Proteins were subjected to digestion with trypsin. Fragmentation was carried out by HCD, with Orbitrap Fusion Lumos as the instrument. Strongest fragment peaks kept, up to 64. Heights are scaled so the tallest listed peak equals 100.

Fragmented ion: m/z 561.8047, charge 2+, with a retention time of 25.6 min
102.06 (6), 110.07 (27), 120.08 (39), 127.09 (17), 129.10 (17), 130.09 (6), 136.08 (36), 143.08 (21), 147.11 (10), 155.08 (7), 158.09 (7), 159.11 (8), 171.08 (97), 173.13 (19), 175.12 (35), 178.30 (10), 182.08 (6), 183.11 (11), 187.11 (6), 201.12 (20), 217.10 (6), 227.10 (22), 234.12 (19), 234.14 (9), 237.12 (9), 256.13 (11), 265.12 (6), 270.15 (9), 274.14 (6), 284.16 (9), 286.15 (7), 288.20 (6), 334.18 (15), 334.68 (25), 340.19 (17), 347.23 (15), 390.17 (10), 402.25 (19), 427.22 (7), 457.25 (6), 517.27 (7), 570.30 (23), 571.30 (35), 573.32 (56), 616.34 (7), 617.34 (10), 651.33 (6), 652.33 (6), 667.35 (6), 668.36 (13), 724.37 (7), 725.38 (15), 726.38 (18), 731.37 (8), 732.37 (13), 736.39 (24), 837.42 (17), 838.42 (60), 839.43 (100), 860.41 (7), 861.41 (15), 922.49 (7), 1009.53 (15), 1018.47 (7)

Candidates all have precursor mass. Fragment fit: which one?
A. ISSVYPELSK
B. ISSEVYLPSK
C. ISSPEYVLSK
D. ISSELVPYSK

Answer: A
Matched b and y ions stand at 8 for A, 5 for B, 6 for C and 5 for D.

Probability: 99%
Fragment assignments: 102.06 = imm E | 129.10 = y1-H2O | 130.09 = y1-NH3 | 136.08 = imm Y | 147.11 = y1 | 173.13 = a2 | 183.11 = b2-H2O | 201.12 = b2 | 234.14 = y2 | 256.13 = internal SSV-H2O | 270.15 = b3-H2O | 274.14 = internal SSV | 340.19 = internal PEL | 347.23 = y3 | 390.17 = internal YPE | 427.22 = internal PELS | 573.32 = y5 | 736.39 = y6 | 922.49 = y8 | 1009.53 = y9